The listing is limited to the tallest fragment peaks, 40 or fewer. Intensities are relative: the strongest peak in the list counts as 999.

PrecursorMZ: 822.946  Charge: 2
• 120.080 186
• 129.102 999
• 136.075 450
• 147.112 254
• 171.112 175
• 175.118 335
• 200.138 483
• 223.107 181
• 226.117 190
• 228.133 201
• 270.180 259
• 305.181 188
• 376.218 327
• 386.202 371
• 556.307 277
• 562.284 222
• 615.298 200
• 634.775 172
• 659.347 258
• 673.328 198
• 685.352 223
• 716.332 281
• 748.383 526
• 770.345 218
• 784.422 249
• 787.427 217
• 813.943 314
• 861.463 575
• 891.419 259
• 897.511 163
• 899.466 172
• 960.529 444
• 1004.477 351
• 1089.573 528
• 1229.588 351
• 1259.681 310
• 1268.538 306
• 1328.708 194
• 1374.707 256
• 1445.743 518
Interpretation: AKADGLEVLSVADASAK
Confidence: high, 90%
Lower-ranked matches: none close
Mods: none
Monoisotopic mass: 1643.8730 Da
Share of listed intensity explained: 60%
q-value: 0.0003
Neutral mass: 1643.877 Da
Assigned peaks: 129.10 -> y1-H2O | 147.11 -> y1 | 171.11 -> int GL | 200.14 -> b2 | 305.18 -> y3 | 376.22 -> y4 | 386.20 -> b4 | 556.31 -> b6 | 562.28 -> y6 | 685.35 -> b7 | 748.38 -> y8 | 784.42 -> b8 | 787.43 -> y16 2+ | 813.94 -> precursor-H2O 2+ | 861.46 -> y9 | 960.53 -> y10 | 1089.57 -> y11 | 1259.68 -> y13 | 1374.71 -> y14 | 1445.74 -> y15

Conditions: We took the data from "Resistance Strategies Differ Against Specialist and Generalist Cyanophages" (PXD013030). Recorded for this sample: organism: Synechococcus; treatment: cyanophage infection. The sample was digested using trypsin. Spectra were recorded on Q Exactive using HCD fragmentation.